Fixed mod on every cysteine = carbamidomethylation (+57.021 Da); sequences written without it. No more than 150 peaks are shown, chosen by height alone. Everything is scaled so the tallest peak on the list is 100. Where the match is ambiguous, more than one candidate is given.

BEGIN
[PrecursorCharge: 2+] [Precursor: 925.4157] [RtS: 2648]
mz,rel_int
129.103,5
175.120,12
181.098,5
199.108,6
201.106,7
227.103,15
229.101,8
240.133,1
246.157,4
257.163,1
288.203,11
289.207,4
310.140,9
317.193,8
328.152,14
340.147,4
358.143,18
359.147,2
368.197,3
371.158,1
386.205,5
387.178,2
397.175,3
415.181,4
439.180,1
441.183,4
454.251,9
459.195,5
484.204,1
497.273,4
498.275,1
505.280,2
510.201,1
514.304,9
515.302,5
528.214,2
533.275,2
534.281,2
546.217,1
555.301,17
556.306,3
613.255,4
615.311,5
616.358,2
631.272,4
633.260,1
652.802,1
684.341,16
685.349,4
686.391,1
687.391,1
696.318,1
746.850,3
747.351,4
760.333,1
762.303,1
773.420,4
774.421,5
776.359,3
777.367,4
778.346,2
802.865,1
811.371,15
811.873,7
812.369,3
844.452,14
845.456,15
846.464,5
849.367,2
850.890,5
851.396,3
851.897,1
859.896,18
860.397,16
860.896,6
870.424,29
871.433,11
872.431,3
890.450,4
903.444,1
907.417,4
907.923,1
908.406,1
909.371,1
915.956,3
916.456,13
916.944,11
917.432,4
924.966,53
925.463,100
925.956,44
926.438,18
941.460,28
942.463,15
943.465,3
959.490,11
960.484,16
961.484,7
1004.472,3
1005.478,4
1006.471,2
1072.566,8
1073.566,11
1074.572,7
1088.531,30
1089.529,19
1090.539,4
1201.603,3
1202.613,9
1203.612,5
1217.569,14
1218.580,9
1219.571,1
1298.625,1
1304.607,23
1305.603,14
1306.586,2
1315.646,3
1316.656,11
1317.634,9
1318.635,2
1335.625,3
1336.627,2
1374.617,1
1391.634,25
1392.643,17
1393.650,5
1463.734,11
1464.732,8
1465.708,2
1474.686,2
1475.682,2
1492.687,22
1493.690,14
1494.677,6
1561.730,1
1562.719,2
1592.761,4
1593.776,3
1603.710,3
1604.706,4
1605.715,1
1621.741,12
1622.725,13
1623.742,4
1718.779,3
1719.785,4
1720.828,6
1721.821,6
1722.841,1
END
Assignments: y1 +R at 175.120 | y2 +A at 246.157 | y3 +A at 317.193 | y4 +H at 454.251 | y5 +T at 555.301 | y6 +E at 684.341 | y7 +W at 870.424 | y8 +A at 941.460 | y9 +F at 1088.531 | y10 +E at 1217.569 | y11 +S at 1304.607 | y11^2 at 652.802 | y12 +S at 1391.634 | y12^2 at 696.318 | y13 +T at 1492.687 | y13^2 at 746.850 | y14 +E at 1621.741 | y14^2 at 811.371 | y15 +P at 1718.779 | y15^2 at 859.896 | b2 +MP at 229.101 | b3 +E at 358.143 | b4 +T at 459.195 | b5 +S at 546.217 | b6 +S at 633.260 | b7 +E at 762.303 | b8 +F at 909.371 | y12-NH3 at 1374.617 | y13-H2O at 1474.686 | y13-NH3 at 1475.682 | y14-H2O at 1603.710 | y14-NH3^2 at 802.865 | y15-H2O^2 at 850.890 | b4-H2O at 441.183 | b5-H2O at 528.214 | a2 at 201.106 | internal PE-CO at 199.108 | internal PE at 227.103 | internal PET-H2O at 310.140 | internal PET at 328.152 | internal PETS at 415.181 | b3 M+1 at 359.147 | y5 M+1 at 556.306 | y6 M+1 at 685.349 | y13^2 M+1 at 747.351 | y14^2 M+1 at 811.873 | y14^2 M+2 at 812.369 | y15-H2O^2 M+1 at 851.396 | y15-H2O^2 M+2 at 851.897 | y15^2 M+1 at 860.397 | y15^2 M+2 at 860.896 | y7 M+1 at 871.433 | y7 M+2 at 872.431 | y8 M+1 at 942.463 | y8 M+2 at 943.465 | y9 M+1 at 1089.529 | y9 M+2 at 1090.539 | y10 M+1 at 1218.580 | y11 M+1 at 1305.603 | y12 M+1 at 1392.643 | y12 M+2 at 1393.650 | y13 M+1 at 1493.690 | y14-H2O M+1 at 1604.706 | y14-H2O M+2 at 1605.715 | y15 M+1 at 1719.785
Proposed peptide: MPETSSEFAWETHAAR (almost certain)
Formula: C80H116N22O27S
Calculated monoisotopic mass: 1848.8101 Da
Precursor mass error: +3.6 ppm
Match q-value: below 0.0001
From protein: Response regulator (BruAb1_1644, Q57BM0)
Protein positions: 71-86
Precursor neutral mass: 1848.817 Da
Probably mixed in: KGAEFNEIDASATPELR (2+, m/z 924.47): b3 at 257.163 | y2 at 288.203 | b4 at 386.205 | y4 at 514.304 | b5 at 533.275 | y7 at 773.420 | b7 at 776.359 | y8 at 844.452 | b9 at 1004.472 | y10 at 1072.566 | y11 at 1201.603 | y12 at 1315.646

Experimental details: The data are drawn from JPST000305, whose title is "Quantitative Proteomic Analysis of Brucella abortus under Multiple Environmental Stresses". The sample originates from Brucella abortus. Sample conditions: strain: 104-M; material: cells. enzyme=trypsin. The data come from Q Exactive.